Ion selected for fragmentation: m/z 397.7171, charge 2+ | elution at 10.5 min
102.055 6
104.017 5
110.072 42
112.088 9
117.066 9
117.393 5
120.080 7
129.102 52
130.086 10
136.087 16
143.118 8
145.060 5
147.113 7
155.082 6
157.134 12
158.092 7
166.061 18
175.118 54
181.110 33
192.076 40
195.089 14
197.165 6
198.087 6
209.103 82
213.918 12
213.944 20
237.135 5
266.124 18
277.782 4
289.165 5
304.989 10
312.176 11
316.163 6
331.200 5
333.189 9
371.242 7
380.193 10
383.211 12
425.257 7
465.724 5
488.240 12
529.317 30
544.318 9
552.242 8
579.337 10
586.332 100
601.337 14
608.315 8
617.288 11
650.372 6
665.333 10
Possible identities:
1. AHGPVASR: 0.98
Modified residues: none
Elemental formula: C33H55N13O10
Calculated monoisotopic mass: 793.4195 Da
Error: +0.2 ppm
Matched intensity: 50%
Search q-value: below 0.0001
Source protein: Uncharacterized protein Rv1155A (Rv1155A, A0A089QKZ7)
Residues: 47-54
Species: Mycobacterium tuberculosis
Peak assignments: {"immonium H": 110.072, "immonium R-17": 112.088, "int GP": 155.082, "y1-17": 158.092, "y1": 175.118, "a2": 181.110, "int HG": 195.089, "b2": 209.103, "b3": 266.124, "y3-17": 316.163, "y3": 333.189, "y5": 529.317, "y6": 586.332}

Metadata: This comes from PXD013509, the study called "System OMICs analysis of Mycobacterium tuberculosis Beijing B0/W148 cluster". organism=Mycobacterium tuberculosis. Conditions of this sample: material: cells; medium: Middlebrook 7H9 with OADC; extract: whole-cell lysate, in-gel trypsin digest. The protein sample was treated with trypsin for digestion. The instrument was Q Exactive.